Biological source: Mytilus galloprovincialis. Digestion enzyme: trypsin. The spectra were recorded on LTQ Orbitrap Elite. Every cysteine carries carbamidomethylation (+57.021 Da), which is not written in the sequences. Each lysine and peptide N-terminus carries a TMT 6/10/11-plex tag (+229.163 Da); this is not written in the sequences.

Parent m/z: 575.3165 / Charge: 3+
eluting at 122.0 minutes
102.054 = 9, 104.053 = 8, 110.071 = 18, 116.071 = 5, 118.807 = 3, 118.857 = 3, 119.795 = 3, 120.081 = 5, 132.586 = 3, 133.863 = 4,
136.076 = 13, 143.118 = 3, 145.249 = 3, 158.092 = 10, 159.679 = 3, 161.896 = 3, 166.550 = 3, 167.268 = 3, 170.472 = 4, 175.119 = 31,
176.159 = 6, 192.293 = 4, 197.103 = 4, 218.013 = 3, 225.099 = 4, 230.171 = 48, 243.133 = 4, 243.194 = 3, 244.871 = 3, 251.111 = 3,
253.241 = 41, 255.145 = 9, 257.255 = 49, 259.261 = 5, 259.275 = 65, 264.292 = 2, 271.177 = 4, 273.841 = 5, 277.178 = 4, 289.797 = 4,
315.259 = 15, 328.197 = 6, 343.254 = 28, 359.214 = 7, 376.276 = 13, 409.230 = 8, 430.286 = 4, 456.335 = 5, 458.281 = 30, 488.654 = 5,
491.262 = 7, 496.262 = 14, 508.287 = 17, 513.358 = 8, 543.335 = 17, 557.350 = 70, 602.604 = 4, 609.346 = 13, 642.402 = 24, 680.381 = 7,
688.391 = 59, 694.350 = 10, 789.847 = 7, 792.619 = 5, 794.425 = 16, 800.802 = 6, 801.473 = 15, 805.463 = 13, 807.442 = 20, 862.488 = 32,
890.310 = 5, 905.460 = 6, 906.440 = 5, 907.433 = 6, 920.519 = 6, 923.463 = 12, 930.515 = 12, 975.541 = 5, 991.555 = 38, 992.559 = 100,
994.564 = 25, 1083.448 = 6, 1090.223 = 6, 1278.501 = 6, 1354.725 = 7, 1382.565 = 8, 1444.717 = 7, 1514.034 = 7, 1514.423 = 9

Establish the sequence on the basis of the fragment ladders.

A neutral mass of 1722.928 Da follows from the precursor at m/z 575.3165 with charge 3+.

y-ion ladder, read starting at the C-terminus, from H2O plus a proton (19.018):
y1 175.119: +156.101 = R
y3 409.230: +234.111 = possibly A + Y, or F + S, or H + P (order not shown)
y4 496.262: +87.032 = S
y5 609.346: +113.084 = L/I
y6 680.381: +71.035 = A
y7 794.425: +114.044 = N
y8 923.463: +129.038 = E
From the last y ion to the whole peptide (MH+): 800.47 = residues not identified by this step

In the b series, reading runs from the N-terminus and begins at a proton (1.007):
b1 359.214: +358.207 = E with the terminal +229.16
b2 458.281: +99.067 = V
b3 557.350: +99.069 = V
b4 688.391: +131.041 = M
b5 801.473: +113.082 = L/I
b6 930.515: +129.042 = E

That gives EVVMLENALS<234.111>R; these steps do not settle the rest. L is written for L/I.

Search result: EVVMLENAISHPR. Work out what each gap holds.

234.111 = HP (calculated 234.112)
Whole peptide: calculated 1722.929 Da, measured 1722.928.

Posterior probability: 99%
Annotation: {"y1": 175.119, "y3": 409.230, "y4": 496.262, "y5": 609.346, "y6": 680.381, "y7": 794.425, "y8": 923.463, "b1": 359.214, "b2": 458.281, "b3": 557.350, "b4": 688.391, "b5": 801.473, "b6": 930.515, "y1-17": 158.092, "y2-17": 255.145, "y8-18": 905.460, "y8-17": 906.440, "a2": 430.286, "imm. E": 102.054, "imm. M": 104.053, "imm. H": 110.071, "cleaved tag": 230.171}